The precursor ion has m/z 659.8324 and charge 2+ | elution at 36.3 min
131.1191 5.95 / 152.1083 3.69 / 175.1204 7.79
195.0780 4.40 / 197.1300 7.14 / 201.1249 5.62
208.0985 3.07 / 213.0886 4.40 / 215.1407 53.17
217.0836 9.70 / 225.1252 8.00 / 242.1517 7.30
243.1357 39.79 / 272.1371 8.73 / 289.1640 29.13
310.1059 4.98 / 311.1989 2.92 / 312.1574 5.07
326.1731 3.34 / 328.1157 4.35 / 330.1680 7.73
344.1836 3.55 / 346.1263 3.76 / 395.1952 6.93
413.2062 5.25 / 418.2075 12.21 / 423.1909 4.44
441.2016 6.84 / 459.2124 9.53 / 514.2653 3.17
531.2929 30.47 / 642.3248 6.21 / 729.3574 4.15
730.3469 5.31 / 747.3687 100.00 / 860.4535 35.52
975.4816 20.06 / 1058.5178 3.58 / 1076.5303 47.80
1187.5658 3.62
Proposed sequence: LQ(+0.98)TDISELENR, firm, 99%
Modifications: deamidation on Q2 | Molecular formula: C54H91N15O23 | Mass error: +6.8 ppm | Explained intensity: 89% | Bonds covered: 8 of 10 | Species: Homo sapiens
Annotated peaks: y1 175.1204, y2 289.1640, y3 418.2075, y4 531.2929, y6 747.3687, y7 860.4535, y8 975.4816, y9 1076.5303, b2 243.1357, b3 344.1836, b4 459.2124, y2-NH3 272.1371, y4-NH3 514.2653, y5-H2O 642.3248, y6-H2O 729.3574, y6-NH3 730.3469, y9-H2O 1058.5178, y10-H2O 1187.5658, b2-H2O 225.1252, b3-H2O 326.1731, b4-H2O 441.2016, a2 215.1407, internal IS 201.1249, internal TD 217.0836, internal TDI-H2O 312.1574, internal Q(+0.98)TD-H2O 328.1157, internal TDI 330.1680, internal Q(+0.98)TD 346.1263

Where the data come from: Sample species: Homo sapiens. Proteins were proteolysed with trypsin. Fragmentation was carried out by HCD.